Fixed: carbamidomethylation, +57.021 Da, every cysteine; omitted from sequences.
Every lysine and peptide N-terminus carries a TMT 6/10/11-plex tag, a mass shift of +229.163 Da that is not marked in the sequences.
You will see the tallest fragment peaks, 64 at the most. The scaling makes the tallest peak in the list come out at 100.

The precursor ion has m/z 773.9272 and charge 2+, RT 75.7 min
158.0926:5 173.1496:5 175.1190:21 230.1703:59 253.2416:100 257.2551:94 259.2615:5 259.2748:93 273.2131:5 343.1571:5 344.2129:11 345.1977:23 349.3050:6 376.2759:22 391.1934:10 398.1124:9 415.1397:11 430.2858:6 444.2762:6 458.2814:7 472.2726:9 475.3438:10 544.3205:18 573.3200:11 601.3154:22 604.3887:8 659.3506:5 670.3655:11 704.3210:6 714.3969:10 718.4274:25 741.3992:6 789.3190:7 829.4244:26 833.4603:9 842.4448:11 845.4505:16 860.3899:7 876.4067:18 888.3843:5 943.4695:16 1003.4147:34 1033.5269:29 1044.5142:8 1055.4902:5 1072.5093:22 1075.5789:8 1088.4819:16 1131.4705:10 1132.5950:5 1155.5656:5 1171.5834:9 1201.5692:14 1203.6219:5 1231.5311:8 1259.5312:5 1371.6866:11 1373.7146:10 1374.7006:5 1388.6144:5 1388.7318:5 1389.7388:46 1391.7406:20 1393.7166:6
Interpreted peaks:
376.2759  y1 +K
475.3438  y2 +V
604.3887  y3 +E
718.4274  y4 +N
833.4603  y5 +D
1075.5789  y7 +EL
1203.6219  y8 +Q
344.2129  b1 +N
472.2726  b2 +Q
601.3154  b3 +E
714.3969  b4 +L
829.4244  b5 +D
943.4695  b6 +N
1072.5093  b7 +E
1171.5834  b8 +V
1055.4902  b7-NH3
444.2762  a2
573.3200  a3
1044.5142  a7
230.1703  intact tag
What it could be:
  NQELDNEVK (prob. 99%)
Elemental formula: C60[13C]8H113N15[15N]2O23; Share of listed intensity explained: 29%; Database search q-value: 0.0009; Organism: Mytilus galloprovincialis; Order not fixed by the main ion series: none

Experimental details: Origin (species): Mytilus galloprovincialis. Mediterranean mussels were exposed for 7 and 28 days to seawater (control), an acetone solvent control, or 10 µg/L of the flame retardant TDCPP, and their gill proteomes were compared. Gill protein pools from the six treatments were labelled with TMT 6-plex, with one pool per treatment in each of three multiplexed experiments. Each experiment was split into eight high-pH reversed-phase fractions. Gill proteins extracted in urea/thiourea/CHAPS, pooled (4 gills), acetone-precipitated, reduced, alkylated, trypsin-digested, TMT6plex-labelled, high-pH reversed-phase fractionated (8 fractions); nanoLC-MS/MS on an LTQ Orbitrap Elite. The sample was digested using trypsin. Instrument: LTQ Orbitrap Elite.